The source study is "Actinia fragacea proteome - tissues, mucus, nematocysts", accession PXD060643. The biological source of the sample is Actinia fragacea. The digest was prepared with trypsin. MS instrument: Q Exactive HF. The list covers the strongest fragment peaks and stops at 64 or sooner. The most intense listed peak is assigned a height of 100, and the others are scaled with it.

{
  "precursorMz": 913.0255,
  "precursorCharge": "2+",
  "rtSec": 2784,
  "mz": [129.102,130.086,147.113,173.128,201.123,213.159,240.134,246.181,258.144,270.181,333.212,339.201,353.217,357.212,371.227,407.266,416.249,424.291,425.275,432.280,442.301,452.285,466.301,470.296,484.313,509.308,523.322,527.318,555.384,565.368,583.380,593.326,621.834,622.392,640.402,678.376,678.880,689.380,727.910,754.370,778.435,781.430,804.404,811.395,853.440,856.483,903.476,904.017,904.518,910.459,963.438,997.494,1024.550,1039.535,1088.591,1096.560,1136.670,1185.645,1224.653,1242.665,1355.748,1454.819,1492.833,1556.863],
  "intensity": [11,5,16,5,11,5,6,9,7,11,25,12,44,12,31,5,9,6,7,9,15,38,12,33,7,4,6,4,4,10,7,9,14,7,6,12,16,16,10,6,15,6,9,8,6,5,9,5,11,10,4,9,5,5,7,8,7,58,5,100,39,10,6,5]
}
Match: LGVTVIGPGKVDQEVSVK, probability 0.99
Modifications: none | Elemental formula: C81H141N21O26 | Theoretical neutral mass: 1824.0357 Da | Precursor mass error: +0.4 ppm | Intensity explained: 83% | Bond coverage: 14 of 17 | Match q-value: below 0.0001 | From protein: Filamin-A-like (LOC116305872, A0A6P8IWE9) | Residues: 301-318 | Residues the ladder does not order: G2-V3, G9-K10, Q13-E14
Peak labels: 1242.665 y12; 1185.645 y11; 353.217 b4-H2O; 1355.748 y13; 452.285 b5-H2O; 470.296 b5; 371.227 b4; 333.212 y3; 147.113 y1; 689.380 y6; 678.880 y13²⁺ M+1; 442.301 a5; 778.435 y15²⁺; 621.834 y12²⁺; 678.376 y13²⁺; 357.212 internal-GVTV; 270.181 b3; 129.102 y1-H2O; 904.518 prec-NH3²⁺; 201.123 internal-VT; 727.910 y14²⁺; 565.368 b6-H2O; 1454.819 y14; 246.181 y2; 903.476 y8; 804.404 y7; 593.326 y11²⁺; 432.280 y4; 258.144 internal-GVT; 583.380 b6; 1088.591 y10; 1136.670 b12; 622.392 b7-H2O; 1492.833 b15; 240.134 internal-GVT-H2O; 781.430 b16-H2O²⁺; 640.402 b7; 130.086 y1-NH3; 213.159 internal-VI; 904.017 prec-H2O²⁺; 1224.653 y12-H2O; 173.128 internal-VT-CO; 856.483 y17²⁺; 555.384 a6